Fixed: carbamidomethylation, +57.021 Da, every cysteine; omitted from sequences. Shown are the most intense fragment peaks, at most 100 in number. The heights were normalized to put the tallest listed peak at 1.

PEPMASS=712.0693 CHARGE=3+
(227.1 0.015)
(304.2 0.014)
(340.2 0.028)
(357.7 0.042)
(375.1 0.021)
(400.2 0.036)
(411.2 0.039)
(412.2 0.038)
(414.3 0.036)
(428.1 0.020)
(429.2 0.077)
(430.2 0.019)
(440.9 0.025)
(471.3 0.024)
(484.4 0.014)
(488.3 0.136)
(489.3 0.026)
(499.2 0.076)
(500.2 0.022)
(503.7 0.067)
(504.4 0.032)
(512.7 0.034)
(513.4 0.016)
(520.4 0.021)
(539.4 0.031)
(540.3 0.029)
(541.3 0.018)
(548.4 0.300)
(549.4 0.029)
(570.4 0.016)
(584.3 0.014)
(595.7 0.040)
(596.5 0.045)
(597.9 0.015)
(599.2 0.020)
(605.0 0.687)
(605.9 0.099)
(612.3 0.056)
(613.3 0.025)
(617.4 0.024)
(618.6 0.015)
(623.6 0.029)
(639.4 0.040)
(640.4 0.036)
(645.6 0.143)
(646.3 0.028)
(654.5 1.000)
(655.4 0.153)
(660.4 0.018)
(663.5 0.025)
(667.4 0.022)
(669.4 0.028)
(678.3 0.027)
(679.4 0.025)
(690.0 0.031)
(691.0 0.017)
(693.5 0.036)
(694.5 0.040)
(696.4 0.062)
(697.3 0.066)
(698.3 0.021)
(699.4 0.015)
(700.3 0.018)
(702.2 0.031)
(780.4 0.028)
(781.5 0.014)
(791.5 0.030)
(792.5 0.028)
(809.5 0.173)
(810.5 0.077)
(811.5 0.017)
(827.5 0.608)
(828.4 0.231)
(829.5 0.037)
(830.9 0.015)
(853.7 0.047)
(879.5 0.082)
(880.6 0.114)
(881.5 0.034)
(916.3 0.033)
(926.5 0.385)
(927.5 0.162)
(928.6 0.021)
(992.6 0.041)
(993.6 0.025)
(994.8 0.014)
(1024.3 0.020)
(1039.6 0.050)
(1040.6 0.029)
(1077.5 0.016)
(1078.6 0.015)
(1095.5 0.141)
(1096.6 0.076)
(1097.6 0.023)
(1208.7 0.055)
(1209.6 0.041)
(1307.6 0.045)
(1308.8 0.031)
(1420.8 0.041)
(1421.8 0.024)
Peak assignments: 304.2 = y2 +ER, 375.1 = y3 +A, 488.3 = y4 +L, 617.4 = y5 +E, 357.7 = y6^2 +P, 827.5 = y7 +I, 926.5 = y8 +V, 1039.6 = y9 +L, 663.5 = y13^2, 429.2 = b4, 639.4 = b6 +PL, 809.5 = b8 +GI, 1095.5 = b12, 548.4 = b12^2, 1208.7 = b13 +L, 605.0 = b13^2, 654.5 = b14^2 +V, 1420.8 = b15 +I, 471.3 = y4-NH3, 697.3 = y6-NH3, 411.2 = b4-H2O, 678.3 = b7-H2O, 791.5 = b8-H2O, 645.6 = b14-H2O^2, 880.6 = b9 or b18^2, 430.2 = b4 iso1, 489.3 = y4 iso1, 698.3 = y6-NH3 iso1, 828.4 = y7 iso1, 927.5 = y8 iso1, 1040.6 = y9 iso1, 1096.6 = b12 iso1, 1209.6 = b13 iso1
Matches:
1. QTAQPLGIASGALVIPELAER 0.99
PTMs: none; Calculated mass: 2133.1794 Da; Precursor mass error: +3.1 ppm; Share of listed intensity explained: 69%; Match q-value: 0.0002; Taxon: Mycobacterium tuberculosis; Precursor neutral mass: 2133.186 Da; Order not shown by the fragments: Q1-Q4, P5-L6, G7-I8, A9-A12, E20-R21

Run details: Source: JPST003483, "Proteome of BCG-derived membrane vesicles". Taxon: Mycobacterium tuberculosis variant bovis BCG. Sample conditions: strain: BCG; material: membrane vesicles; extract: SDS-PAGE in-gel tryptic digest. The sample was digested using trypsin. MS/MS acquired on LTQ Orbitrap Velos Pro. Fragment tolerance: 0.5 m/z.